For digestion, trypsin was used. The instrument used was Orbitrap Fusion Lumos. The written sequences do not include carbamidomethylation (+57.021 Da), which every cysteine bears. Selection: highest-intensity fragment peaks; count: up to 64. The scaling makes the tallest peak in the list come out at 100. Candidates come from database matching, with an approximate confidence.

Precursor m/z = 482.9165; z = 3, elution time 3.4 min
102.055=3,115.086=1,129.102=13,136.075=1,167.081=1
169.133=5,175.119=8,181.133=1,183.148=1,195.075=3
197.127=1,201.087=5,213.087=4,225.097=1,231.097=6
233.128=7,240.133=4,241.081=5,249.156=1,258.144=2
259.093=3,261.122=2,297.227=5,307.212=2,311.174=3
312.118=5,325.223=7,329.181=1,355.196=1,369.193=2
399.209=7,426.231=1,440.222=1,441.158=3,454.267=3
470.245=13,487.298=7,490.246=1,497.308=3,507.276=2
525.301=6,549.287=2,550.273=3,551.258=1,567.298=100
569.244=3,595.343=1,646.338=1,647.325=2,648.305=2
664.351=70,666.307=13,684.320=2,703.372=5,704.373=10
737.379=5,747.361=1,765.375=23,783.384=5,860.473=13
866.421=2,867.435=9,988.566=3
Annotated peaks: a1 (102.055), internal-PV-CO (169.133), y1 (175.119), internal-PV (197.127), internal-EA (201.087), internal-SH (225.097), a2 (231.097), internal-EK-H2O (240.133), b2-H2O (241.081), internal-EK (258.144), b2 (259.093), b3-H2O (312.118), internal-KPV (325.223), internal-AEK (329.181), internal-EKP (355.196), y3 (399.209), internal-AEKP (426.231), b4-H2O (441.158), internal-EKPV (454.267), y4 (470.245), y5-H2O (549.287), y5-NH3 (550.273), y5 (567.298), y6-H2O (646.338), y6-NH3 (647.325), y6 (664.351), b6-H2O (666.307), b6 (684.320), b7-H2O (765.375), b7 (783.384), y8 (860.473), y9 (988.566)
Best match: EEAEKPVPPASHR
P(correct): 99%
Runners-up: -
Formula: C62H99N19O21
Monoisotopic mass: 1445.7263 Da
Precursor error: +1.0 ppm
Matched intensity: 75%
Measured neutral mass: 1445.728 Da
Residues whose order the peaks leave open: A3-E4, S11-H12